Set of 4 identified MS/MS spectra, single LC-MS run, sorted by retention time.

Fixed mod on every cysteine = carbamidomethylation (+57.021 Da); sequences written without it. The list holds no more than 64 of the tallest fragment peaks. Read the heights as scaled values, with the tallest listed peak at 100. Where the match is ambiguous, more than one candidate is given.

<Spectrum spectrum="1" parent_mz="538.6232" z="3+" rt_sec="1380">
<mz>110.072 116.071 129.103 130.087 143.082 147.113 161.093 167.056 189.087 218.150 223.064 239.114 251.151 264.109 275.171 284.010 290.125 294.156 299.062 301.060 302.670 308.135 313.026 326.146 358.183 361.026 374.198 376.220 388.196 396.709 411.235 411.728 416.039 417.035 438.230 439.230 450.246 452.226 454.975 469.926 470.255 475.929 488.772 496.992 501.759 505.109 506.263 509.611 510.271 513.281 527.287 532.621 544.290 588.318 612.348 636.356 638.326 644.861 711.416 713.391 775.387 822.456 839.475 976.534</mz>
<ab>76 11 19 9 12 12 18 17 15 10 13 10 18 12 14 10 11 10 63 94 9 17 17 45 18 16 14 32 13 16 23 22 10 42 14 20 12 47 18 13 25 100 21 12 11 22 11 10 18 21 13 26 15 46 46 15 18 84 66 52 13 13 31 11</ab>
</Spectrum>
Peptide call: STHLAQHQVVHTGAK
Estimated confidence: 0.99
Competing matches: n/a
Backbone bonds with an ion: 14 of 14
Source protein: Zinc finger and SCAN domain-containing protein 22 (ZSCAN22, P10073)
Peak labels: 110.072 H immonium, 129.103 y1-H2O, 130.087 y1-NH3, 147.113 y1, 161.093 a2, 189.087 b2, 218.150 y2, 239.114 internal TH, 251.151 internal HL, 275.171 y3, 308.135 b3-H2O, 326.146 b3, 376.220 y4, 388.196 b7(2+), 411.235 y8-H2O(2+), 411.728 y8-NH3(2+), 439.230 b4, 450.246 internal HLAQ, 452.226 b8(2+), 475.929 y13(3+), 488.772 y9(2+), 501.759 b9(2+), 509.611 y14(3+), 510.271 b5, 513.281 y5, 532.621 precursor-H2O(3+), 544.290 y10-NH3(2+), 588.318 y11(2+), 612.348 y6, 638.326 b6, 644.861 y12(2+), 711.416 y7, 713.391 y13(2+), 775.387 b7, 822.456 y8-NH3, 839.475 y8, 976.534 y9

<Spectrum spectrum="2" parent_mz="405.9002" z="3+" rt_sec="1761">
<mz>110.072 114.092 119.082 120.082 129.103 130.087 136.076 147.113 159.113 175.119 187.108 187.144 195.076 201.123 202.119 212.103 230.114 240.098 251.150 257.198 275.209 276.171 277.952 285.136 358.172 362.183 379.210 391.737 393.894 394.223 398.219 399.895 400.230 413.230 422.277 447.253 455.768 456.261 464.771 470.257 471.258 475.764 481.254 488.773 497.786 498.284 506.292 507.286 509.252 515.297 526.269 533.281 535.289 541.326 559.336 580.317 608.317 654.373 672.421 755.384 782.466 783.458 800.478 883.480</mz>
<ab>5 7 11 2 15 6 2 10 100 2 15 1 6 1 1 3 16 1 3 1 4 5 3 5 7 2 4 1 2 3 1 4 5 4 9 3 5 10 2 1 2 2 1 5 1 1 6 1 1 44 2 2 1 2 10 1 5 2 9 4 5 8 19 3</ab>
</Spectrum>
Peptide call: SVTQQIHFKK
Estimated confidence: 0.99
Competing matches: n/a
Backbone bonds with an ion: 8 of 9
Source protein: Zinc finger and SCAN domain-containing protein 22 (ZSCAN22, P10073)
Peak labels: 110.072 H immonium, 120.082 F immonium, 129.103 y1-H2O, 130.087 y1-NH3, 147.113 y1, 159.113 a2, 187.108 b2, 201.123 internal VT, 202.119 internal TQ-CO, 212.103 internal TQ-H2O, 230.114 internal TQ, 251.150 internal IH, 257.198 y2-H2O, 275.209 y2, 276.171 internal FK, 285.136 internal HF, 358.172 internal TQQ, 379.210 internal QIH, 398.219 internal IHF, 399.895 precursor-H2O(3+), 400.230 precursor-H2O(3+) iso1, 413.230 internal HFK, 422.277 y3, 456.261 y7-NH3(2+), 464.771 y7(2+), 471.258 internal TQQI, 506.292 y8-H2O(2+), 515.297 y8(2+), 535.289 b9(2+), 541.326 y4-H2O, 559.336 y4, 672.421 y5, 783.458 y6-NH3, 800.478 y6

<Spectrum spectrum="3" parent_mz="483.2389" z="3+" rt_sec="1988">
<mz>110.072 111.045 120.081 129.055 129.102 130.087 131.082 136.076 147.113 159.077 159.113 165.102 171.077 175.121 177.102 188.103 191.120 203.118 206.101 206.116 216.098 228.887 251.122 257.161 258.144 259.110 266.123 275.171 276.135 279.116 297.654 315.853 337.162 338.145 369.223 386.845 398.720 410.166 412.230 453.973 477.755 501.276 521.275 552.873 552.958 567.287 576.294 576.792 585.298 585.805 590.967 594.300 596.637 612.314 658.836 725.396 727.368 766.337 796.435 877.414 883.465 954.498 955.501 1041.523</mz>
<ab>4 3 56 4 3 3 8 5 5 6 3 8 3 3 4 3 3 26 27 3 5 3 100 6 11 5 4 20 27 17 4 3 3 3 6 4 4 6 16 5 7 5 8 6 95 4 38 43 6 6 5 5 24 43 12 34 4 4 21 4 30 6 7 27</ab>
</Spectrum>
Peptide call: MFQSASALEAHQK
Estimated confidence: 0.99
Competing matches: n/a
Backbone bonds with an ion: 11 of 12
Source protein: Zinc finger and SCAN domain-containing protein 22 (ZSCAN22, P10073)
Peak labels: 110.072 H immonium, 120.081 F immonium, 129.102 y1-H2O, 130.087 y1-NH3, 131.082 internal SA-CO, 147.113 y1, 159.077 internal SA, 188.103 internal QS-CO, 216.098 internal QS, 251.122 a2, 257.161 y2-H2O, 258.144 y2-NH3, 266.123 internal HQ, 275.171 y2, 276.135 internal FQ, 279.116 b2, 297.654 y5-H2O(2+), 337.162 internal AHQ, 338.145 internal EAH, 398.720 y7(2+), 412.230 y3, 477.755 y9(2+), 521.275 y10(2+), 576.294 y11-H2O(2+), 576.792 y11-NH3(2+), 585.298 y11(2+), 585.805 y11(2+) iso1, 594.300 y5-H2O, 612.314 y5, 658.836 y12(2+), 725.396 y6, 796.435 y7, 883.465 y8, 954.498 y9, 955.501 y9 iso1, 1041.523 y10

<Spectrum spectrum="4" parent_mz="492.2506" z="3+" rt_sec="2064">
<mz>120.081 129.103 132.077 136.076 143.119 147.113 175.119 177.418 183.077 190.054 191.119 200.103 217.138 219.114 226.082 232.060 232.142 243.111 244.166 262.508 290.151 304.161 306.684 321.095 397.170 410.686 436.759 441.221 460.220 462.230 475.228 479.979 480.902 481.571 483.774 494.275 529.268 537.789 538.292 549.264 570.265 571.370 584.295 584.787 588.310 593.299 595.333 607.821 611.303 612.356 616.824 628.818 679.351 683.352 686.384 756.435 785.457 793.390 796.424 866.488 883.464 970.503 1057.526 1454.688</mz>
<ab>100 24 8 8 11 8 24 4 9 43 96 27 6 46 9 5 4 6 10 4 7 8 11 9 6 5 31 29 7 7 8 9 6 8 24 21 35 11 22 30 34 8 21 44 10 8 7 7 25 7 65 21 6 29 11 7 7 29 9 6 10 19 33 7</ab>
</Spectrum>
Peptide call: AFAQSSSLIEHQ(+0.98)R
Estimated confidence: 0.99
Competing matches: n/a
Backbone bonds with an ion: 10 of 12
Source protein: Zinc finger and SCAN domain-containing protein 22 (ZSCAN22, P10073)
Peak labels: 120.081 F immonium, 175.119 y1, 191.119 a2, 200.103 internal AQ, 219.114 b2, 290.151 b3, 304.161 y2, 441.221 y3, 529.268 y9(2+), 570.265 y4, 584.295 y10-H2O(2+), 584.787 y10-NH3(2+), 593.299 y10(2+), 628.818 y11(2+), 683.352 y5, 883.464 y7, 970.503 y8, 1057.526 y9

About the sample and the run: Origin (species): Homo sapiens. Digested with trypsin. Fragmentation used: HCD.